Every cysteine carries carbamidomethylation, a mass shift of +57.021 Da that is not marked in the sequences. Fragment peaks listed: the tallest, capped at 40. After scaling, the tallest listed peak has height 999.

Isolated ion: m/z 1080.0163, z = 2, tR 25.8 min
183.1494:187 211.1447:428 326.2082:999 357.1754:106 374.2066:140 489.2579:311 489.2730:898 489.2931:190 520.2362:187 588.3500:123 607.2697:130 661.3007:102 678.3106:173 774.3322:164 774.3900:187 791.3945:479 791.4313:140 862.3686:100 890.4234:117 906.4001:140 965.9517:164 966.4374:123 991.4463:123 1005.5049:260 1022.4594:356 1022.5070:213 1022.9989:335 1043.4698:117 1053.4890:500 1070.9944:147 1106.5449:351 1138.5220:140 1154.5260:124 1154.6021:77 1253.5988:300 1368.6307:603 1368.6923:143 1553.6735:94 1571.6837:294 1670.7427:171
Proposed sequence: LNEYSAIDFTGDSSAVYPLP
Assignment confidence: confident, 99%
Molecular formula: C98H143N21O34
Backbone bonds with an ion: 11 of 19
Precursor neutral mass: 2158.018 Da
Annotation: 326.21 is y3 | 489.27 is y4 | 1368.63 is y13 | 1053.49 is b9 | 791.39 is b7 | 211.14 is y2-H2O | 1106.54 is y11 | 1253.60 is y12 | 1571.68 is b15 | 1005.50 is y10 | 520.24 is b4 | 678.31 is b6 | 1670.74 is b16 | 1070.99 is p-H2O^2+ | 374.21 is internal YPL | 607.27 is b5 | 1154.53 is b10 | 588.35 is y5 | 357.18 is b3 | 1553.67 is b15-H2O

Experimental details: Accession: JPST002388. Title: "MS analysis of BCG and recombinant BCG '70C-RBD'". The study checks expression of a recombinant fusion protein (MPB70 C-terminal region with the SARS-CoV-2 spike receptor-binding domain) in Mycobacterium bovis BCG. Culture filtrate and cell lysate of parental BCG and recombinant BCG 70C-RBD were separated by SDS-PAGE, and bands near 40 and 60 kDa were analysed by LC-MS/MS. The sample: organism: Mycobacterium bovis BCG; medium: Sauton medium; extract: SDS-PAGE gel band, in-gel trypsin digest. Enzyme: trypsin. Recorded on TripleTOF 5600.